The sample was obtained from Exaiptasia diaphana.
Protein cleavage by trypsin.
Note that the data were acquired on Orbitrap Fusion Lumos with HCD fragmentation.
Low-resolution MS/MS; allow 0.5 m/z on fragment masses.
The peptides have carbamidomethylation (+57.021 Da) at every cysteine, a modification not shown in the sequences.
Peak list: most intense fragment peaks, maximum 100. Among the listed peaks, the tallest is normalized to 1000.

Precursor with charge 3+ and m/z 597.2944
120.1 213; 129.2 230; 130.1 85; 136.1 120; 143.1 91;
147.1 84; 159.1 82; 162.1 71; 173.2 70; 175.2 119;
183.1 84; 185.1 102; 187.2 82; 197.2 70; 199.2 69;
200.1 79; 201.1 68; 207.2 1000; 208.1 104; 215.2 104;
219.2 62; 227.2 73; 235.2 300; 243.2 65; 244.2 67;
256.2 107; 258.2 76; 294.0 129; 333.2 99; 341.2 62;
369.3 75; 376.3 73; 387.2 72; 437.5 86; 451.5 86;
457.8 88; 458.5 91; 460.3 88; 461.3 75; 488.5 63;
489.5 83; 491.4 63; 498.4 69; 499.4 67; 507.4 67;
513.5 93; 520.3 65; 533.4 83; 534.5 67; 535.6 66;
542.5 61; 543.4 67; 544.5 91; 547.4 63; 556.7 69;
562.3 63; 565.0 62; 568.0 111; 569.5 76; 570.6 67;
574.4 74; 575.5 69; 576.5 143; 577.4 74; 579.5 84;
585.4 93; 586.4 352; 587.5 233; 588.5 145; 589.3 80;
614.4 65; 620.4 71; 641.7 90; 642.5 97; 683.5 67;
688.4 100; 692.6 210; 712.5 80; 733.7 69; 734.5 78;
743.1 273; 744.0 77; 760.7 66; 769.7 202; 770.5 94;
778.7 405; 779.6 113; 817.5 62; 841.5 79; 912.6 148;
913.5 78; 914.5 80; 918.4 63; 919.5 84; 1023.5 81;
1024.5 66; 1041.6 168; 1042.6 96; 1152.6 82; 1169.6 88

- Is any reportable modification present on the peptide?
  The answer is no.

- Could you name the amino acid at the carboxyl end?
  Lysine (K)

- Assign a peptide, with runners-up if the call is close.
  SFATTLQEAENHKGEK
How sure: 99%

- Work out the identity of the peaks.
  y1 (147.1), y3 (333.2), y6 (712.5), y7 (841.5), y8 (912.6), y9 (1041.6), y10 (1169.6), y10^2+ (585.4), y11^2+ (641.7), y12^2+ (692.6), y13^2+ (743.1), y14^2+ (778.7), b2 (235.2), y1-H2O (129.2), y2-H2O (258.2), a2 (207.2), immonium F (120.1), y8 iso1 (913.5), y9 iso1 (1042.6)